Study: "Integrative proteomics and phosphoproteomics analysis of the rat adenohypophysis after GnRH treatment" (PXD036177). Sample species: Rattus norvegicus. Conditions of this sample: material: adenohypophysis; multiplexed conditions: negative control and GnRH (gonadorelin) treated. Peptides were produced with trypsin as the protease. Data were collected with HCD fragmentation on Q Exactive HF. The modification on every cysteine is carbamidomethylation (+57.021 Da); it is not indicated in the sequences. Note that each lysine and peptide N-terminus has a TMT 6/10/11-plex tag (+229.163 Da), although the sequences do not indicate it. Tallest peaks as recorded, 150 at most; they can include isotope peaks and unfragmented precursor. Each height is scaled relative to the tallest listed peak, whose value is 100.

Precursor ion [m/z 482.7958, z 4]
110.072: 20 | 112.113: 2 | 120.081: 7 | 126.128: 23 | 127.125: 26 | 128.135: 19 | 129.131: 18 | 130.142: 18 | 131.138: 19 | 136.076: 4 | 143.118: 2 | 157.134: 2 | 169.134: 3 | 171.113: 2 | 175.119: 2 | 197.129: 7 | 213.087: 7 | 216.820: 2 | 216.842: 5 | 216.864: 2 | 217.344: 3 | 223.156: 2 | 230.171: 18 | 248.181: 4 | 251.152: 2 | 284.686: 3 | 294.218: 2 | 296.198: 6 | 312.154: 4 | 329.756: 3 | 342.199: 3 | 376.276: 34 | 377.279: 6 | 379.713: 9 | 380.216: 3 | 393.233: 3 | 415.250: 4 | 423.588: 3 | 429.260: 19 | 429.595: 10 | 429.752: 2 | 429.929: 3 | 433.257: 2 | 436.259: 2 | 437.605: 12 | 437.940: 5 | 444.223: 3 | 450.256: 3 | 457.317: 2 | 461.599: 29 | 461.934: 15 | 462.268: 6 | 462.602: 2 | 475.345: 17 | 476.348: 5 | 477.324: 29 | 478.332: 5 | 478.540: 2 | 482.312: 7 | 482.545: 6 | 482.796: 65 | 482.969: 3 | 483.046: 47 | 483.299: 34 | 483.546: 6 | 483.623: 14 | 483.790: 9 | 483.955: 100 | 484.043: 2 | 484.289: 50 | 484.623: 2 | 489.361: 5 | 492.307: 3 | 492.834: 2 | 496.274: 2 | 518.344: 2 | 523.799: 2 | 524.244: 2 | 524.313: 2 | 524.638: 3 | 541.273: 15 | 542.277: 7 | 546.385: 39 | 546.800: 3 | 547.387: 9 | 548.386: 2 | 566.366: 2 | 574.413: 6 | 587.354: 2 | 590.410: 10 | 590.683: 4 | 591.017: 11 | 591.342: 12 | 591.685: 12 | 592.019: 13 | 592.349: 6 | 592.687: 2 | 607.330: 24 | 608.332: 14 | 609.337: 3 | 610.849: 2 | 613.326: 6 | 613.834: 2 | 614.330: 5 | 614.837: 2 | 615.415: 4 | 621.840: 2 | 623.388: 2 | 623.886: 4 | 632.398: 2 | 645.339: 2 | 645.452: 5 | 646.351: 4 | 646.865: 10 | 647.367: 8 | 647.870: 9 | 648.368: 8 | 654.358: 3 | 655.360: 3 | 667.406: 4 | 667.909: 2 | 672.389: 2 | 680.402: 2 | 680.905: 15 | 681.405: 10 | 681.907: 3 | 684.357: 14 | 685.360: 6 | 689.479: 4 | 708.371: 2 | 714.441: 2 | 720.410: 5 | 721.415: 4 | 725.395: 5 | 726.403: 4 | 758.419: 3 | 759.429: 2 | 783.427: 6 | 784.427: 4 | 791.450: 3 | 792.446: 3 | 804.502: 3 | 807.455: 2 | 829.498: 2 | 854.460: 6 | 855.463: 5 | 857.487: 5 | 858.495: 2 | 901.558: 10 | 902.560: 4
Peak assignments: y1 (376.276) | y2 (489.361) | y3 (546.385) | y4^2 (342.199) | y9^2 (621.840) | b1^2 (294.218) | b4^2 (457.317) | b5^2 (492.834) | b6^2 (566.366) | b7^2 (623.388) | b9^2 (720.410) | y9-NH3^2 (613.326) | prec-NH3^4 (478.540) | prec^4 (482.796) | F immonium (120.081) | tag ion (230.171) | reporter (126.128) | reporter (127.125) | reporter (128.135) | reporter (129.131) | reporter (130.142) | reporter (131.138) | y1 iso1 (377.279) | prec^4 iso1 (483.046) | prec^4 iso2 (483.299) | prec^4 iso3 (483.546) | y3 iso1 (547.387) | y3 iso2 (548.386)
Likeliest peptide: KVINAFNDGLK with a sodium ion in place of a proton (+21.982 Da) (unlocalised)
Conf.: fairly confident
Alternative assignments: none found
Observed mass: 1927.154 Da